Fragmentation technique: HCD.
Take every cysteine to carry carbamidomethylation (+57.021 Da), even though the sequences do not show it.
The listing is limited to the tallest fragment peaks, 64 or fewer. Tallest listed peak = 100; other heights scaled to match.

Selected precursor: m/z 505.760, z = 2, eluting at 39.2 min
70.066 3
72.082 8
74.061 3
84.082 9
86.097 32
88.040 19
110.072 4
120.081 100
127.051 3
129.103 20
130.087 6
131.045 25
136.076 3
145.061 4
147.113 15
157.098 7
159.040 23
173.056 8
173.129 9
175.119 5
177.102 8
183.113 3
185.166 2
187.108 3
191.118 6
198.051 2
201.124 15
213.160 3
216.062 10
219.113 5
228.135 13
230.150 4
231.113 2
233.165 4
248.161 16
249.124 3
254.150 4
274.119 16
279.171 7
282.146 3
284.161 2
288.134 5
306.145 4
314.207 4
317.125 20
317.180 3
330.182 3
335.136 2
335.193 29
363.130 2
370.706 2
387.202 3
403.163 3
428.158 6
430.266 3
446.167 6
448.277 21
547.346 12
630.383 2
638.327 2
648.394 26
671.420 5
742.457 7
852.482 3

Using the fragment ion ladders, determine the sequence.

Taking the precursor at m/z 505.760 with its charge of 2+, we get a neutral mass of 1009.505 Da.

y ions in order from the C-terminus, measured from water plus a proton (19.018):
y1 147.113: +128.095 = K
y2 248.161: +101.048 = T
y3 335.193: +87.032 = S
y4 448.277: +113.084 = L/I
y5 547.346: +99.069 = V
y6 648.394: +101.048 = T
y8 852.482: +204.088 = possibly F + G (order not shown)
Step from the final y ion to the whole peptide (MH+): 158.03 = D with the terminal +43.01

b series, read from the N-terminus, starting from a proton (1.007):
b1 159.040: +158.033 = D with the terminal +43.01
b2 216.062: +57.022 = G
b3 363.130: +147.068 = F

Calculated mass 1009.508 Da; matched peptide [Carbamyl]-DGFTVLSTK. These steps cannot tell L from I.

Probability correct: 0.99
Ion assignments:
y1	147.113
y2	248.161
y3	335.193
y4	448.277
y5	547.346
y6	648.394
y8	852.482
b1	159.040
b2	216.062
b3	363.130
y1-H2O	129.103
y1-NH3	130.087
y2-H2O	230.150
y3-H2O	317.180
y4-H2O	430.266
y6-H2O	630.383
b2-H2O	198.051
b4-H2O	446.167
a1	131.045
a3	335.136
int(TV-CO)	173.129
int(TV-H2O)	183.113
int(VL-CO)	185.166
int(TV)	201.124
int(VL)	213.160
int(FT-H2O)	231.113
int(FT)	249.124
int(GFT-H2O)	288.134
int(GFT)	306.145
int(TVL)	314.207
immonium V	72.082
immonium T	74.061
immonium K-NH3	84.082
immonium L/I	86.097
immonium D	88.040
immonium F	120.081